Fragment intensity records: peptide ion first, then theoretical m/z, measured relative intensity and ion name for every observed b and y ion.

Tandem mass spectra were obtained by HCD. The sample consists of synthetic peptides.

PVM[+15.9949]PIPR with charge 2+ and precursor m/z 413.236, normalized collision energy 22
175.119, 1.0 (y1)
197.128, 38.0 (b2)
272.172, 6.0 (y2)
315.176, 32.0 (y5++)
344.164, 56.0 (b3)
364.710, 15.0 (y6++)
385.256, 1.0 (y3)
482.309, 100.0 (y4)
554.301, 3.0 (b5)
629.344, 78.0 (y5)
728.412, 11.0 (y6)

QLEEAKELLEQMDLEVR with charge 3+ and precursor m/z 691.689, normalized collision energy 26
175.119, 13.0 (y1)
242.150, 26.1 (b2)
274.187, 34.8 (y2)
371.193, 13.0 (b3)
381.694, 13.0 (y6++)
403.230, 23.9 (y3)
445.724, 10.9 (y7++)
471.251, 2.2 (b8++)
510.245, 4.3 (y8++)
516.314, 41.3 (y4)
527.793, 4.3 (b9++)
566.787, 2.2 (y9++)
631.341, 100.0 (y5)
656.343, 8.7 (b11++)
751.898, 13.0 (y12++)
762.381, 93.5 (y6)
787.416, 17.4 (y13++)
851.938, 21.7 (y14++)
890.440, 76.1 (y7)
916.459, 73.9 (y15++)
941.494, 13.0 (b8)
973.001, 10.9 (y16++)
1019.483, 63.0 (y8)
1054.578, 4.3 (b9)
1132.567, 17.4 (y9)
1183.620, 6.5 (b10)
1245.651, 6.5 (y10)
1374.693, 6.5 (y11)

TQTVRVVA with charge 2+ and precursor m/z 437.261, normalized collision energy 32
189.123, 3.0 (y2)
230.114, 21.0 (b2)
293.669, 8.0 (b5++)
331.161, 2.0 (b3)
343.203, 2.0 (b6++)
444.293, 7.0 (y4)
543.361, 16.0 (y5)
586.331, 8.0 (b5)
644.409, 100.0 (y6)
685.399, 7.0 (b6)
772.468, 5.0 (y7)